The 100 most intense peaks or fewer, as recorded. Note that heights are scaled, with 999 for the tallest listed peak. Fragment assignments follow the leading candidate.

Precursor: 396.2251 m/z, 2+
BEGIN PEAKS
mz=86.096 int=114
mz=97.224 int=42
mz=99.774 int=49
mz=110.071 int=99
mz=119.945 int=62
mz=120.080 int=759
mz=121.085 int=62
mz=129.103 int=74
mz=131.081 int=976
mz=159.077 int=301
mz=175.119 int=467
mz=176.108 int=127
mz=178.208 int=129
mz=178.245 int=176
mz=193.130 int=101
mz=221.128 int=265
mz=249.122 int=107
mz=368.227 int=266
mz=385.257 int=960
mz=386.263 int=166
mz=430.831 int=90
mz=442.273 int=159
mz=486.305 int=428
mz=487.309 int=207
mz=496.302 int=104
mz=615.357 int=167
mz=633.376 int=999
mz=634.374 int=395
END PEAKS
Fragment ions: 175.119: y1 +R | 385.257: y3 +PL | 486.305: y4 +T | 633.376: y5 +F | 159.077: b2 +SA | 368.227: y3-NH3 | 615.357: y5-H2O | 131.081: a2 | 221.128: FT-CO internal | 249.122: FT internal | 86.096: Imm-L/I | 120.080: Imm-F | 121.085: Imm-F M+1 | 386.263: y3 M+1 | 487.309: y4 M+1 | 634.374: y5 M+1
Leading candidate: SAFTPLR
Match probability: 0.90
Modifications: none
Calculated monoisotopic mass: 790.4337 Da
Precursor mass error: +2.4 ppm
Matched intensity: 85%
Cleavages seen: 4 of 6
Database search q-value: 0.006
Protein match: Uncharacterized protein (I4F81_001566, A0ACC3BMB4)
Order taken from the database: S1-A2, P5-L6

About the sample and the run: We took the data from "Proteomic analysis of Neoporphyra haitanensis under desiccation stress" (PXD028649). Species of origin: Pyropia haitanensis. Sample conditions: material: thalli; treatment: hydrated (control). Protein cleavage by trypsin. Precursors were fragmented using HCD; instrument: Orbitrap Fusion Lumos.